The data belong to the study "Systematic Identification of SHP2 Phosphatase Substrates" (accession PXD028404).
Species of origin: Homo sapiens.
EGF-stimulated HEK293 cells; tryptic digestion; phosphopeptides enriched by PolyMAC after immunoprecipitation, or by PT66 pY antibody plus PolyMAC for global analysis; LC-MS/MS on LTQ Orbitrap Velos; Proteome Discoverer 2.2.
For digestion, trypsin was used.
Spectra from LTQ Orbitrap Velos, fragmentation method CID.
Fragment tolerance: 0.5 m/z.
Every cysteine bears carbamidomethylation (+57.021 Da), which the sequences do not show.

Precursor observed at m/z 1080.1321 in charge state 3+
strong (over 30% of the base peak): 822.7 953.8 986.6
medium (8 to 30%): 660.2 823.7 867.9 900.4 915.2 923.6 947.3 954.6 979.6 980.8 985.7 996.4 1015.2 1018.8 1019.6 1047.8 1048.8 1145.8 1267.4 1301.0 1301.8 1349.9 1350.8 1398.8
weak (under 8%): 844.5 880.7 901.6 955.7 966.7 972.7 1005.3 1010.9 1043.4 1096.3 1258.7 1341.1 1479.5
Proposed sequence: IAPCPS[Phospho]QDS[Phospho]LYSDPLDSTSAQAGEGVQRK as its M+1 isotope, probability 0.40; IAPCPS[Phospho]QDSLYS[Phospho]DPLDSTSAQAGEGVQRK as its M+1 isotope, probability 0.10; IAPCPSQDS[Phospho]LY[Phospho]SDPLDSTSAQAGEGVQRK as its M+1 isotope, probability 0.10; IAPCPSQDS[Phospho]LYS[Phospho]DPLDSTSAQAGEGVQRK as its M+1 isotope, probability 0.10; anything else, probability 0.30
Same sequence; the site is what is uncertain.
Measured neutral mass: 3237.374 Da (M+1 peak)
Assignments, taking the likeliest candidate: 660.2: y13 2+, 822.7: y16 2+, 844.5: y8, 900.4: y25-H3PO4 3+ or y24 3+, 923.6: y18 2+, 953.8: y26-H3PO4 3+, 972.7: y9, 1018.8: y27 3+, 1043.4: y10, 1096.3: y21-H3PO4 2+, 1341.1: y24-H2O 2+, 1349.9: y25-H3PO4 2+ or y24 2+, 1398.8: y25 2+, 1479.5: b12